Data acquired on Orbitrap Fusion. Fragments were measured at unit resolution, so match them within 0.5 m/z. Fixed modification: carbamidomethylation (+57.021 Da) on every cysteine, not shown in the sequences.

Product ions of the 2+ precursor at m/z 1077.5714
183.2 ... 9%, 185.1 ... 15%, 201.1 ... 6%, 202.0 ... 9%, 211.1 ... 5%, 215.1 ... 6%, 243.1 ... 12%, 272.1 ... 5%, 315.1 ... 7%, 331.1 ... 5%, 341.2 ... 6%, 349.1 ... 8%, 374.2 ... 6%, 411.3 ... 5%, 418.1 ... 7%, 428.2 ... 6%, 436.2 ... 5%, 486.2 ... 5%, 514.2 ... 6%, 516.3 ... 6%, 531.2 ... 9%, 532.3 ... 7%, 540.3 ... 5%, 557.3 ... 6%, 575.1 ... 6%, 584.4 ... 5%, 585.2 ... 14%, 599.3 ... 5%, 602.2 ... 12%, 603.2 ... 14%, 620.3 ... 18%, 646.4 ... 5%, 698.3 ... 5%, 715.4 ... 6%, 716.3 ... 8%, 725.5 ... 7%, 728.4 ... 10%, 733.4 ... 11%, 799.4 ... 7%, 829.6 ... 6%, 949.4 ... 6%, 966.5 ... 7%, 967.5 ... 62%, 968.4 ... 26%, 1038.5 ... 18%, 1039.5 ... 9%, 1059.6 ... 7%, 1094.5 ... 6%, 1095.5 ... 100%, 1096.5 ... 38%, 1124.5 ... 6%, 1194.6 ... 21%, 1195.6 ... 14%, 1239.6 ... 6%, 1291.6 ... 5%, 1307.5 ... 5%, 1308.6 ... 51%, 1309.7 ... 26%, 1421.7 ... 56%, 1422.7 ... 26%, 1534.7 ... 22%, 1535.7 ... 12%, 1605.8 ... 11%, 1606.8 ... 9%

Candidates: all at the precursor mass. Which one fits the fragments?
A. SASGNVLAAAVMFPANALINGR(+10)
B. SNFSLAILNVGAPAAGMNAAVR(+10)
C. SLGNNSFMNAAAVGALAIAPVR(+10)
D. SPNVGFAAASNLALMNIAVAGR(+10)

Option B.

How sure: high
Assigned peaks: 1095.5 y12, 967.5 y10, 1421.7 y15, 1308.6 y14, 1096.5 y12 isotope, 968.4 y10 isotope, 1309.7 y14 isotope, 1422.7 y15 isotope, 1534.7 y16, 1194.6 y13, 620.3 b6, 1038.5 y11, 185.1 y1, 1195.6 y13 isotope, 603.2 b6-17, 602.2 b6-18, 1535.7 y16 isotope, 733.4 b7, 1605.8 y17, 728.4 y7, 202.0 b2, 531.2 b5-18, 1039.5 y11 isotope, 1606.8 y17 isotope, 349.1 b3, 716.3 b7-17, 1059.6 b10, 418.1 b4-18, 799.4 y8, 949.4 y10-18, 715.4 b7-18, 1291.6 y14-17, 540.3 y5, 331.1 b3-18, 436.2 b4